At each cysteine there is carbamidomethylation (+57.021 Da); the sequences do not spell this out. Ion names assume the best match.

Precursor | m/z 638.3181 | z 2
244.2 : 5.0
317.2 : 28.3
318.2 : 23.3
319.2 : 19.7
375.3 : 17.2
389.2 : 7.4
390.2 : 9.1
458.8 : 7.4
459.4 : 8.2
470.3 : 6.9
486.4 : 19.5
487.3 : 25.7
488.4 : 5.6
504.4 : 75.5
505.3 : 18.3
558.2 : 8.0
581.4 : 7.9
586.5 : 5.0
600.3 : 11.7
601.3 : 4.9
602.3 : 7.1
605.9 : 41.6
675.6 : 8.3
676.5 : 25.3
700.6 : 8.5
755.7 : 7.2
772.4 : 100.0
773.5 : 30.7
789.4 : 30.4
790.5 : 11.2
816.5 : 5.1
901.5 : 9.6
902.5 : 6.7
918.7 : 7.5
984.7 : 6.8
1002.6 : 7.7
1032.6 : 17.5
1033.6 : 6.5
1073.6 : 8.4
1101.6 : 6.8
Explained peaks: 375.3: y3 +TVR | 504.4: y4 +E | 676.5: y6 +GD | 789.4: y7 +I | 1032.6: y9 +NE | 244.2: b2 +SR | 487.3: b4 +NE | 600.3: b5 +I | 772.4: b7 +GD | 901.5: b8 +E | 1002.6: b9 +T | 1101.6: b10 +V | 486.4: y4-18 | 602.3: y5-17 | 470.3: b4-17 | 1073.6: a10 | 488.4: b4 iso1 | 505.3: y4 iso1 | 601.3: b5 iso1 | 773.5: b7 iso1 | 790.5: y7 iso1 | 902.5: b8 iso1 | 1033.6: y9 iso1
Likeliest peptide: SRNEIGDETVR
Estimated confidence: confident
Next best: none
Modifications: none
Theoretical neutral mass: 1274.6215 Da
Precursor error: +0.1 ppm
Share of listed intensity explained: 69%
Protein match: Rqc2 homolog RqcH (rqcH, O34693)
Protein's organism: Bacillus subtilis
Order taken from the database: S1-R2, N3-E4, G6-D7

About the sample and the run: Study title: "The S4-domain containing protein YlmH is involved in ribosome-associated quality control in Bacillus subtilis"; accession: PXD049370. The biological material was derived from Bacillus subtilis subsp. subtilis str. 168. Experimental condition: strain: 168; material: cells; medium: LB; extract: anti-FLAG affinity pull-down, in-gel tryptic digest. Protein cleavage by trypsin. The peptides were measured on Q Exactive Plus. MS2 resolution: low (0.5 m/z tolerance).